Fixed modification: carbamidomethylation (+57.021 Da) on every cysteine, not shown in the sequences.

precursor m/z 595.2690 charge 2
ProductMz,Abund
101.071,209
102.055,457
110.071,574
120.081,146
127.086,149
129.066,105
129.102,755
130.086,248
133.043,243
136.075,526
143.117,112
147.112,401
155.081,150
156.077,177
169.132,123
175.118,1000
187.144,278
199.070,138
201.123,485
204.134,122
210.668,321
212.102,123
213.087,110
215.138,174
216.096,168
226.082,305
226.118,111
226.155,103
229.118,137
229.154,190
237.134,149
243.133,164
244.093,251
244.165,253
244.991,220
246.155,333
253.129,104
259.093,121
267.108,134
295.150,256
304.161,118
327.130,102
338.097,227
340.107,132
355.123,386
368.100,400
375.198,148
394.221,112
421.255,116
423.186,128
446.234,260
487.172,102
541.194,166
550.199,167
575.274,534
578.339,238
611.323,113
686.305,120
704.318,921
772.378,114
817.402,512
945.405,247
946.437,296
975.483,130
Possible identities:
#1 ENELEEAEAR (secure)
Mods: none | Chemical formula: C47H76N14O22 | Mass error: -2.0 ppm | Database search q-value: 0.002 | From protein: Tropomyosin-like (LOC116303629, A0A6P8IPS3) | Protein positions: 131-140 | Precursor neutral mass: 1188.523 Da | Cleavage: one end was not made by the enzyme | Residues the ladder does not order: E1-N2
Fragment assignments:
m/z 102.055: a1
m/z 175.118: y1
m/z 216.096: a2
m/z 226.082: b2-H2O
m/z 244.093: b2
m/z 246.155: y2
m/z 355.123: b3-H2O
m/z 375.198: y3
m/z 446.234: y4
m/z 575.274: y5
m/z 686.305: y6-H2O
m/z 704.318: y6
m/z 817.402: y7
m/z 946.437: y8

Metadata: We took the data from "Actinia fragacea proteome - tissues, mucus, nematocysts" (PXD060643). Taxon: Actinia fragacea. Recorded for this sample: extract: SDT buffer protein extract, trypsin digest. Proteins were subjected to digestion with trypsin. Acquired on Q Exactive HF with HCD.